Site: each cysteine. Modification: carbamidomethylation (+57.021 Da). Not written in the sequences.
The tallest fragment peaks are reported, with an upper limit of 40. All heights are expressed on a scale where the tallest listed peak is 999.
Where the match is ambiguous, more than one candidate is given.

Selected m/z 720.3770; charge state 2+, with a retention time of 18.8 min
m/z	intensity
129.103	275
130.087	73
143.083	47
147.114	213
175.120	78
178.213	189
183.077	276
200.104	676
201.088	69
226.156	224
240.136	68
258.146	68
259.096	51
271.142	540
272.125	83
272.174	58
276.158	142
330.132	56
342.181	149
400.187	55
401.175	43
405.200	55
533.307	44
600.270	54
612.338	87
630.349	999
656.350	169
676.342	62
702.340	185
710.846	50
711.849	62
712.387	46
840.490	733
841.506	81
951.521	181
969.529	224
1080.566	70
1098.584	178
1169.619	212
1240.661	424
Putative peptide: AQAAEEPLPKEEK (0.99)
Modifications: none | Molecular formula: C62H102N16O23 | Intensity explained: 89% | Bonds covered: 10 of 12
Fragment assignments:
- y1-H2O, 129.103
- y1-NH3, 130.087
- int AA, 143.083
- y1, 147.114
- b2-NH3, 183.077
- b2, 200.104
- int AE, 201.088
- int PK, 226.156
- y2-H2O, 258.146
- int EE, 259.096
- b3, 271.142
- int AAE, 272.125
- y2, 276.158
- int AEE, 330.132
- b4, 342.181
- int QAAE, 400.187
- int AAEE, 401.175
- y3, 405.200
- y4, 533.307
- b6, 600.270
- y5-H2O, 612.338
- y5, 630.349
- y12-NH3²⁺, 676.342
- parent-NH3²⁺, 711.849
- y7, 840.490
- y7 M+1, 841.506
- y8-H2O, 951.521
- y8, 969.529
- y9-H2O, 1080.566
- y9, 1098.584
- y10, 1169.619
- y11, 1240.661

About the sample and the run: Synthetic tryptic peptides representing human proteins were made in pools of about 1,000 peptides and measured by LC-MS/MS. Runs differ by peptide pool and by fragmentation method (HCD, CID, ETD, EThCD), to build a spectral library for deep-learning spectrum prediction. Recorded for this sample: run type: standard; material: synthetic tryptic peptide pool. Setup: Orbitrap Fusion ETD, HCD. No biological sample was used; the peptides were synthesised.